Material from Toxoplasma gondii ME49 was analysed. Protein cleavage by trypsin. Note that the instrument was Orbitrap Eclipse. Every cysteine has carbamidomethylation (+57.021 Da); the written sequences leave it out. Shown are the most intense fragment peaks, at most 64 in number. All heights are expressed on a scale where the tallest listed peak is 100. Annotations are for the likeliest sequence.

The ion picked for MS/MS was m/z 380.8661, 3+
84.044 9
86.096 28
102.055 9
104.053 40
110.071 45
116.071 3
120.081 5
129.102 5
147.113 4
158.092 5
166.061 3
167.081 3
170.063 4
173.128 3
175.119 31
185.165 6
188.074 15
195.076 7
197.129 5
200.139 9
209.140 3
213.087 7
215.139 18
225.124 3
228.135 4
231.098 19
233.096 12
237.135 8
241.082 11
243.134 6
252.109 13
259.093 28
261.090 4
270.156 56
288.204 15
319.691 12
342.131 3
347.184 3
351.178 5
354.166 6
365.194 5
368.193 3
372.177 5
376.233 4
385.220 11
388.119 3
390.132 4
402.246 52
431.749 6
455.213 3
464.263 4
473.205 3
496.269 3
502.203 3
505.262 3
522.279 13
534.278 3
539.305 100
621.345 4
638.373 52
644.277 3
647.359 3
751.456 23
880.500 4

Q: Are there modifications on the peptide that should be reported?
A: The answer is no.

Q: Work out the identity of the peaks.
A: 539.31 (y(4)) | 270.16 (y(4)²⁺) | 638.37 (y(5)) | 402.25 (y(3)) | 110.07 (imm(H)) | 104.05 (imm(M)) | 175.12 (y(1)) | 86.10 (imm(L/I)) | 259.09 (internal-EE) | 751.46 (y(6)) | 231.10 (internal-EE-CO) | 215.14 (internal-EL-CO) | 288.20 (y(2)) | 252.11 (internal-HN) | 522.28 (y(4)-NH3) | 319.69 (y(5)²⁺) | 233.10 (a(2)) | 241.08 (internal-EE-H2O) | 385.22 (y(3)-NH3) | 200.14 (internal-NI-CO) | 84.04 (imm(E-H2O)) | 102.06 (imm(E)) | 237.14 (internal-VH) | 243.13 (internal-EL) | 354.17 (internal-EEL-H2O) | 431.75 (y(7)-H2O²⁺) | 372.18 (internal-EEL) | 351.18 (internal-VHN) | 158.09 (y(1)-NH3) | 365.19 (internal-HNI) | 228.14 (internal-NI) | 376.23 (y(6)²⁺) | 261.09 (b(2)) | 464.26 (internal-LVHN) | 621.35 (y(5)-NH3) | 390.13 (b(3)) | 880.50 (y(7)) | 496.27 (y(8)-H2O²⁺) | 225.12 (internal-EL-H2O) | 209.14 (internal-VH-CO)

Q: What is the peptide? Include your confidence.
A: MEELVHNIR, almost certain

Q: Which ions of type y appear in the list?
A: y1, y2, y3, y4, y5, y6 and y7.

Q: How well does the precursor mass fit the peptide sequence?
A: The deviation from the calculated m/z of 380.8659 is +0.6 ppm.

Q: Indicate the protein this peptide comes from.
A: Translation elongation factor 2 family protein, putative (TGME49_205470, S8F5K7), residues 925 to 933.

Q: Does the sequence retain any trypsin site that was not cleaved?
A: There are none.